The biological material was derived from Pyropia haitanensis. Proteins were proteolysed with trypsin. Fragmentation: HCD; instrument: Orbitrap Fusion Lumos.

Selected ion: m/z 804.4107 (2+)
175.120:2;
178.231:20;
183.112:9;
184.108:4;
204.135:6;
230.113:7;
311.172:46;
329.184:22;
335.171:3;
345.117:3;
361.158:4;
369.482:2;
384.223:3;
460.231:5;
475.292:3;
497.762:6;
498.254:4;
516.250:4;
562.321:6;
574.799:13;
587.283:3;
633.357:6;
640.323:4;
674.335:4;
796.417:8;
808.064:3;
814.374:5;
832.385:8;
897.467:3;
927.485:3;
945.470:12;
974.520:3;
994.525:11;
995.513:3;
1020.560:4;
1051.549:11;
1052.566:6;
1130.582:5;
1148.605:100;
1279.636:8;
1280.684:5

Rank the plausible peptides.
VTQMPGPTYASSAIGK (99%)

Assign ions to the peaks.
b2-H2O at 183.112, y2 at 204.135, internal TQ at 230.113, b3-H2O at 311.172, b3 at 329.184, internal TQM at 361.158, b4 at 460.231, y5 at 475.292, y10++ at 497.762, internal PGPTY at 516.250, y6 at 562.321, y12++ at 574.799, internal PGPTYA at 587.283, y7 at 633.357, y13++ at 640.323, y8 at 796.417, y9 at 897.467, y10 at 994.525, y11 at 1051.549, y12-H2O at 1130.582, y12 at 1148.605, y13 at 1279.636

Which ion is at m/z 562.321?
The ion y6 accounts for m/z 562.321: the last 6 residues (SSAIGK), charge 1+.

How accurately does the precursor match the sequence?
A theoretical m/z of 804.4085 puts the error at +2.7 ppm.

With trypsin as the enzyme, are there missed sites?
There are none.

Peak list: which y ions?
y2, y5, y6, y7, y8, y9, y10, y11, y12 and y13.